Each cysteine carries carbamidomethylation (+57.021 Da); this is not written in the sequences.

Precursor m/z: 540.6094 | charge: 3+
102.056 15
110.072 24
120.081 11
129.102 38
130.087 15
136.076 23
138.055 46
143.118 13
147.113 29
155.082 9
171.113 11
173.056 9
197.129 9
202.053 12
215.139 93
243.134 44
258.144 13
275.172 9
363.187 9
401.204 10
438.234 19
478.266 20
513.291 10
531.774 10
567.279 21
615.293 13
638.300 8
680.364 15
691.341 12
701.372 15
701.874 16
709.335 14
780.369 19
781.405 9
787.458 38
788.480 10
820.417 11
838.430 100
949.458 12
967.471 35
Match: AM(+15.99)SFDHKPTLLSEK
Estimated probability: 90%
Alternative assignments: none
Modified residues: oxidation on M2
Mass error: +2.4 ppm
Explained intensity: 27%
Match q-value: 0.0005
Order not shown by the fragments: A1-M2, S3-K7, P8-L11, S12-E13
Fragment assignments:
102.056 15 E immonium
110.072 24 H immonium
120.081 11 F immonium
129.102 38 y1-H2O
130.087 15 y1-NH3
136.076 23 unassigned
138.055 46 unassigned
143.118 13 unassigned
147.113 29 y1
155.082 9 b2-CH4SO
171.113 11 unassigned
173.056 9 unassigned
197.129 9 unassigned
202.053 12 unassigned
215.139 93 unassigned
243.134 44 unassigned
258.144 13 y2-H2O
275.172 9 unassigned
363.187 9 y3
401.204 10 unassigned
438.234 19 unassigned
478.266 20 unassigned
513.291 10 unassigned
531.774 10 unassigned
567.279 21 unassigned
615.293 13 unassigned
638.300 8 unassigned
680.364 15 unassigned
691.341 12 unassigned
701.372 15 y12++
701.874 16 y12++ iso1
709.335 14 unassigned
780.369 19 unassigned
781.405 9 unassigned
787.458 38 y7
788.480 10 unassigned
820.417 11 unassigned
838.430 100 unassigned
949.458 12 unassigned
967.471 35 unassigned
Looks chimeric with: LEGTIEYQK, 2+, precursor 540.78. Ions: 243.134 (b2) | 275.172 (y2) | 401.204 (b4) | 438.234 (y3) | 567.279 (y4) | 680.364 (y5) | 781.405 (y6) | 838.430 (y7) | 967.471 (y8)

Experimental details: Protease used: trypsin. MS2 fragmentation method: HCD.